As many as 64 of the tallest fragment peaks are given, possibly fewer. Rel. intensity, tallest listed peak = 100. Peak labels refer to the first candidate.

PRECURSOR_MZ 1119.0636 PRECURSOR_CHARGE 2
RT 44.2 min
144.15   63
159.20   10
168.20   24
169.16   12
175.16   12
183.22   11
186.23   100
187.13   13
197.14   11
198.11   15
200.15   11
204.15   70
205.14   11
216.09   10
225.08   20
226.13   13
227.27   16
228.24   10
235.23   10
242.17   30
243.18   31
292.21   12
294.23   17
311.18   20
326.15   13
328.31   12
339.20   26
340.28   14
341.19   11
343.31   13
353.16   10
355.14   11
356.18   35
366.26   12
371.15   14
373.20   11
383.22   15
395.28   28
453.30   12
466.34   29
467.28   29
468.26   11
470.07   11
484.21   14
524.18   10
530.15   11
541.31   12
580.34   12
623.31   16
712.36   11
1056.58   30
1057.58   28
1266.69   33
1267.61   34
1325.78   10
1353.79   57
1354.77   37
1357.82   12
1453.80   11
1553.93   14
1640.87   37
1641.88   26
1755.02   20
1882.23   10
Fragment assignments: 175.16 is y1 +R, 395.28 is y3 +YG, 524.18 is y4 +E, 712.36 is y6 +TS, 1056.58 is y9 +GWT, 1266.69 is y11 +PI, 1353.79 is y12 +S, 1553.93 is y14 +TV, 1640.87 is y15 +S, 243.18 is b2 +QN, 356.18 is b3 +I, 484.21 is b4 +Q, 225.08 is b2-H2O, 339.20 is b3-NH3, 466.34 is b4-H2O, 467.28 is b4-NH3, 580.34 is b5-NH3, 328.31 is a3, 159.20 is imm. W, 468.26 is b4-NH3 iso1, 1354.77 is y12 iso1, 1641.88 is y15 iso1
Peptide: QNIQISTVSPIGWTTSEYGR
How sure: 99%
PTMs: none
Molecular formula: C98H153N27O33
Mass error: +0.1 ppm
Matched intensity: 40%
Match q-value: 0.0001
Protein: Papilin isoform X2 (LOC413021, A0A7M7GU10)
Residues whose order the peaks leave open: Q1-N2, T7-V8, P10-I11, G12-T14, T15-S16, Y18-G19

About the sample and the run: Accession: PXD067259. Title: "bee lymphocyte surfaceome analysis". Sample species: Apis mellifera. Sample conditions: material: hemocytes; extract: cell-surface tryptic shaving peptides. Proteolysis was carried out with trypsin. Precursors were fragmented using HCD; instrument: Orbitrap Exploris 240. MS2 resolution: low (0.5 m/z tolerance).